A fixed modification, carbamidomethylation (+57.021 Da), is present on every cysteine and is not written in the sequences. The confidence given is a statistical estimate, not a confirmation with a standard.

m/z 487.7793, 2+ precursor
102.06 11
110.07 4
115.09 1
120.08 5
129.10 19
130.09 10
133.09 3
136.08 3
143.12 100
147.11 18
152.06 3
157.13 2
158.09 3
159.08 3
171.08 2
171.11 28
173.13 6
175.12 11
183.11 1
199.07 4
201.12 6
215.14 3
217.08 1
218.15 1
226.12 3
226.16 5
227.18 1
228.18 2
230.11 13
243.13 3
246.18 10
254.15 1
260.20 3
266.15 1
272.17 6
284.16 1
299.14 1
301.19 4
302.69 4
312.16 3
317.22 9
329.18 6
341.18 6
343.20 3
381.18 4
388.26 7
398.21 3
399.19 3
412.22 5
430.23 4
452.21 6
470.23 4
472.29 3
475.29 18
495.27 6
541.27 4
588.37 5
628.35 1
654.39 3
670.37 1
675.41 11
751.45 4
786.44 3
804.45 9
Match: GLESISAAVK
Probability correct: 99%
Modifications: none
Calculated mass: 973.5444 Da
Error: -0.4 ppm
Intensity explained: 70%
From protein: Dihydrolipoyllysine-residue acetyltransferase component of pyruvate dehydrogenase complex, mitochondrial (mrp-3, P20285)
Precursor neutral mass: 973.544 Da
Stretches of unproven order: G1-L2
Assigned peaks: y1 (147.11), y2 (246.18), y3 (317.22), y4 (388.26), y5 (475.29), y6 (588.37), y7 (675.41), y8 (804.45), b2 (171.11), y1-18 (129.10), y1-17 (130.09), y8-18 (786.44), a2 (143.12), SA internal (159.08), SI-28 internal (173.13), SI-18 internal (183.11), ES-18 internal (199.07), SI internal (201.12), LE-28 internal (215.14), ES internal (217.08), SAA internal (230.11), LE internal (243.13), SAAV internal (329.18), ISAA internal (343.20), Imm-E (102.06)

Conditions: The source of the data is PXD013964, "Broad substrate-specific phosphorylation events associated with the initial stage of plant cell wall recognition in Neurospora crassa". This sample is of Neurospora crassa origin. Protein cleavage by trypsin. Spectra from Q Exactive.